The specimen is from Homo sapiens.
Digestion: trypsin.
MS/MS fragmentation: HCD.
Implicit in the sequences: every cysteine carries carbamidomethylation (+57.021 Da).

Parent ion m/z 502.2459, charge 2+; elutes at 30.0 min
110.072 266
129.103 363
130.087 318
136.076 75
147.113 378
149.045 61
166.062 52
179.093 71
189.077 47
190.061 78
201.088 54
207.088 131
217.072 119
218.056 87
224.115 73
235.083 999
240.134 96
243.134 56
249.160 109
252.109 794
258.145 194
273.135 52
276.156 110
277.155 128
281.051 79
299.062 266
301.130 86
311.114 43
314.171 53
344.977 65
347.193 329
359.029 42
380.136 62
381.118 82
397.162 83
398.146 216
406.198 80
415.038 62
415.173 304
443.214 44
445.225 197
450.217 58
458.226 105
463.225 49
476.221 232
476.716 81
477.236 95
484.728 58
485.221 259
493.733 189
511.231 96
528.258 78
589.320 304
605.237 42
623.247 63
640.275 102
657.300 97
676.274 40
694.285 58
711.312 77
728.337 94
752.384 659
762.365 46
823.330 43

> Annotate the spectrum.
y1 at 147.113 | y2 at 276.156 | y3 at 347.193 | y5 at 589.320 | y6 at 752.384 | y7(2+) at 445.225 | b2 at 252.109 | b3 at 415.173 | b4 at 528.258 | b5 at 657.300 | b6 at 728.337 | y1-H2O at 129.103 | y1-NH3 at 130.087 | y2-H2O at 258.145 | y4-H2O at 458.226 | b3-H2O at 397.162 | a2 at 224.115 | p-NH3(2+) at 493.733 | internal EA at 201.088 | internal IE at 243.134 | internal YI-CO at 249.160 | internal HY-CO at 273.135 | internal YI at 277.155 | internal HY at 301.130 | internal IEA at 314.171 | internal YIE at 406.198 | internal IEAE at 443.214 | internal YIEA at 477.236 | imm. H at 110.072 | imm. Y at 136.076

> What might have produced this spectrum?
(+43.01)-AHYIEAEK
Confidence: confident